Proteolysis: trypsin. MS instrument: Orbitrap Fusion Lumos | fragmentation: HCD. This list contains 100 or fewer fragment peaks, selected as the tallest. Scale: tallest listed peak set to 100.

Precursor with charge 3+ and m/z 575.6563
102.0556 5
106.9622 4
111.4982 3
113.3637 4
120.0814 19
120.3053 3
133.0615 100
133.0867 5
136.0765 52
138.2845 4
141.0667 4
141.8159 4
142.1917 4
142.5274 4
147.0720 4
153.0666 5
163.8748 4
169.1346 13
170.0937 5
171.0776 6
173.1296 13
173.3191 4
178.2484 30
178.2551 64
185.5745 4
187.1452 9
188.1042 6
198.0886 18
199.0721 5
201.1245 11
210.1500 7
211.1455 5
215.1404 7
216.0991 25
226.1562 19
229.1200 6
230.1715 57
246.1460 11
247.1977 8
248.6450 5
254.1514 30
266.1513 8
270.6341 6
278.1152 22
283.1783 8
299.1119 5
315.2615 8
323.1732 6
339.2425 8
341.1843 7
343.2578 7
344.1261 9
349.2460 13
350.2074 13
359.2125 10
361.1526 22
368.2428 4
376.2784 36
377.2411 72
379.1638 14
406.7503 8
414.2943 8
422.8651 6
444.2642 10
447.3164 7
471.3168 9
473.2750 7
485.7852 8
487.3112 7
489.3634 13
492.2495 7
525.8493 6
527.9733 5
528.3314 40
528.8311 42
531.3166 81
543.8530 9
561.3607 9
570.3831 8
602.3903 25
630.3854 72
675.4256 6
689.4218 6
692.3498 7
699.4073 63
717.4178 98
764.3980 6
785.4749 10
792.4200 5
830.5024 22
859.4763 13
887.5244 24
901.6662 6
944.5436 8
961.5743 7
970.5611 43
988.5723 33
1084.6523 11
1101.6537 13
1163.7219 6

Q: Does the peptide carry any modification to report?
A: Yes. On the peptide: a TMT 6/10/11-plex tag on the N-terminus.

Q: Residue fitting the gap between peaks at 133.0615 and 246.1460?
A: The gap comes to 113.0845. The residue that fits is leucine or isoleucine (L/I), residue mass 113.0841.

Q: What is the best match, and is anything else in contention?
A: (+229.16)-FPGVSLGTIYNTLN (confidence 99%)

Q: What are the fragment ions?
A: 120.0814: immonium F | 133.0615: y1 | 136.0765: immonium Y | 173.1296: internal SL-CO | 187.1452: internal TI-CO | 188.1042: internal NT-CO | 198.0886: internal NT-H2O | 201.1245: internal SL | 215.1404: internal TI | 216.0991: internal NT | 229.1200: y2-NH3 | 230.1715: cleaved tag | 246.1460: y2 | 254.1514: internal PGV | 278.1152: internal YN | 341.1843: internal PGVS | 349.2460: a1 | 361.1526: internal YNT-H2O | 377.2411: b1 | 379.1638: internal YNT | 492.2495: internal TIYN | 531.3166: b3 | 602.3903: a4 | 630.3854: b4 | 689.4218: a5 | 699.4073: b5-H2O | 717.4178: b5 | 830.5024: b6 | 887.5244: b7 | 970.5611: b8-H2O | 988.5723: b8 | 1101.6537: b9

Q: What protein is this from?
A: Ferric uptake regulator, Fur family (Dhaf_4078, B8FT71), residues 48 to 61.

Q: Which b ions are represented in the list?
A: b1, b3, b4, b5, b6, b7, b8 and b9.

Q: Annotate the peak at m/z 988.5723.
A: m/z: 988.5723 | Ion: b8 | Description: the first 8 residues (FPGVSLGT), charge 1+